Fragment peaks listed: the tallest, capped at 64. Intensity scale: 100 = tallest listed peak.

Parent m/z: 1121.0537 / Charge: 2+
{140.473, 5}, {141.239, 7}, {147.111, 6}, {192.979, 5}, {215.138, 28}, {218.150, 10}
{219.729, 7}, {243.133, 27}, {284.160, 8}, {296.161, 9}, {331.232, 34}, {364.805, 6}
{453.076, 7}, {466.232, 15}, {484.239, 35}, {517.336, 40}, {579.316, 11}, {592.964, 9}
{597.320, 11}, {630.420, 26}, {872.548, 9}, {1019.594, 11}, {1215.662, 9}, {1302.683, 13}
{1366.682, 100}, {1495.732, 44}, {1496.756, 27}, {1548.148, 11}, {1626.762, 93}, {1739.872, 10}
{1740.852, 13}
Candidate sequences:
1. EIASTLMESEMM(ox)EILSVLAK, fair
2. EIASTLMESEM(ox)MEILSVLAK, speculative
Too few site-determining ions to place the modification firmly.
Source protein: Protein unc-45 homolog A (UNC45A, Q9H3U1)
Explained peaks under the best match: 147.111: y1; 218.150: y2; 331.232: y3; 517.336: y5; 630.420: y6; 872.548: y8; 1019.594: y9; 1366.682: y12; 1495.732: y13; 1626.762: y14; 1739.872: y15; 243.133: b2; 1215.662: y11-CH4SO; 296.161: b3-H2O; 484.239: b5-H2O; 597.320: b6-H2O; 215.138: a2

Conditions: The specimen is from Homo sapiens. Protein digestion was performed with trypsin. Instrument: Q Exactive. Fragment peaks have been charge-reduced to 1+ wherever their charge could be determined.